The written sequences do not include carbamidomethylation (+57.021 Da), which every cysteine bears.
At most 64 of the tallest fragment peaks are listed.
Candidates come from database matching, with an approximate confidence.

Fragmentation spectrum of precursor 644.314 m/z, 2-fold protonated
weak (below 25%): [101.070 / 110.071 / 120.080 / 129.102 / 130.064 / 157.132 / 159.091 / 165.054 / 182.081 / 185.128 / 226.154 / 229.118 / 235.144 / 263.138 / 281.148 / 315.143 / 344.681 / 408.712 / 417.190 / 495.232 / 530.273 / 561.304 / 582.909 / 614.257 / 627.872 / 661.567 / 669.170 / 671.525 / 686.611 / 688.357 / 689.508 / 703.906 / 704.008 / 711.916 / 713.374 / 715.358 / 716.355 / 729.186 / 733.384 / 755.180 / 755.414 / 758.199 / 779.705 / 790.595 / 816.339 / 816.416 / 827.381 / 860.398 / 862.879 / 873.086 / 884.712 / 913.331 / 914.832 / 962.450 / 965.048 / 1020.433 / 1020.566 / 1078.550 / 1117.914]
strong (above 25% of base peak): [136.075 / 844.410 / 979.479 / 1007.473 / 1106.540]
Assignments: 182.081 (y_1 +Y); 281.148 (y_2 +V); 417.190 (b_3 +MER); 530.273 (b_4 +I); 716.355 (b_5 +W); 844.410 (b_6 +Q); 1007.473 (b_7 +Y); 1106.540 (b_8 +V); 263.138 (y_2-H2O); 827.381 (b_6-NH3); 495.232 (b_7-H2O^2+); 688.357 (a_5); 816.416 (a_6); 979.479 (a_7); 1078.550 (a_8); 315.143 (int. WQ); 101.070 (imm Q); 136.075 (imm Y); 159.091 (imm W)
What it could be:
* MERIWQYVY | near certain
PTMs: none
Molecular formula: C61H86N14O15S
Monoisotopic mass: 1286.6118 Da
Intensity explained: 74%
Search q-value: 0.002
Observed mass: 1286.613 Da

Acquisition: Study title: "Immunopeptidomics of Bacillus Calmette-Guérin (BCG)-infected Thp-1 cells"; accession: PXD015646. The samples were not digested with a protease. The mass spectrometer used for acquisition was Orbitrap Fusion Lumos.